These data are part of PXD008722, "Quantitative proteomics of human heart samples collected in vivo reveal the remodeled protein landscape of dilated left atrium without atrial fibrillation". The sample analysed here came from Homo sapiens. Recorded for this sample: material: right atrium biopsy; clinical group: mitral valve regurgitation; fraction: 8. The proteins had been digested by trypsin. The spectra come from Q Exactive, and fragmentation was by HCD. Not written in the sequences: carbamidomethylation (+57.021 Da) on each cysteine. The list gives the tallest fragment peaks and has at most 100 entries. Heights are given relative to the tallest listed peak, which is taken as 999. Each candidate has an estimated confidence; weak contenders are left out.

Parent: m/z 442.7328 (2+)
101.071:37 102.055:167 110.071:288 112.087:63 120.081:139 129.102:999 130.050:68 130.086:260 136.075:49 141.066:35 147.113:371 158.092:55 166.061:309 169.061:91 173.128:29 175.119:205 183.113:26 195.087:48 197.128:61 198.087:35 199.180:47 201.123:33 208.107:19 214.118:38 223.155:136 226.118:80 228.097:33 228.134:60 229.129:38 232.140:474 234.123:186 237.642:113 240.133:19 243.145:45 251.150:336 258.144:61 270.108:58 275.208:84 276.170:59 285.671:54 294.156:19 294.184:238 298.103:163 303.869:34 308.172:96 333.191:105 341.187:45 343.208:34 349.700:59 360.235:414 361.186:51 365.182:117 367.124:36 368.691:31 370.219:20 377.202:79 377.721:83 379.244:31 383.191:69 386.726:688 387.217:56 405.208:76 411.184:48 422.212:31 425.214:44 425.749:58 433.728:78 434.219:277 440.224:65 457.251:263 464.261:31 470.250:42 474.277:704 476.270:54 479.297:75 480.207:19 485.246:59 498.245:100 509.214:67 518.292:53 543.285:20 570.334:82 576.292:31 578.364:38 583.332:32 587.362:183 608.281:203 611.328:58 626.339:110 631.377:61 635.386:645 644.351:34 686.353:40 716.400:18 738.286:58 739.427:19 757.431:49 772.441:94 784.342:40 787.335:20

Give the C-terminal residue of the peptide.
R = arginine.

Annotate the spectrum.
* 175.119 = y1
* 232.140 = y2
* 360.235 = y3
* 474.277 = y4
* 237.642 = y4²⁺
* 587.362 = y5
* 294.184 = y5²⁺
* 716.400 = y6
* 387.217 = y7²⁺
* 169.061 = b2
* 298.103 = b3
* 411.184 = b4
* 158.092 = y1-NH3
* 343.208 = y3-NH3
* 457.251 = y4-NH3
* 229.129 = y4-NH3²⁺
* 570.334 = y5-NH3
* 285.671 = y5-NH3²⁺
* 349.700 = y6-H2O²⁺
* 141.066 = a2
* 270.108 = a3
* 383.191 = a4
* 433.728 = precursor-H2O²⁺
* 434.219 = precursor-NH3²⁺
* 101.071 = imm Q
* 102.055 = imm E
* 112.087 = imm R-NH3

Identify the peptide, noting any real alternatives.
(pyro)-QGELNKGR 0.99
Further peaks fit a co-eluting peptide: IHGVGFKK, 2+, precursor 443.27. Ions: y1 147.113, b2 251.150, y2 275.208, b3 308.172, b5 464.261, y4 479.297, y5 578.364, b6 611.328, y6 635.386, b7 739.427, y7 772.441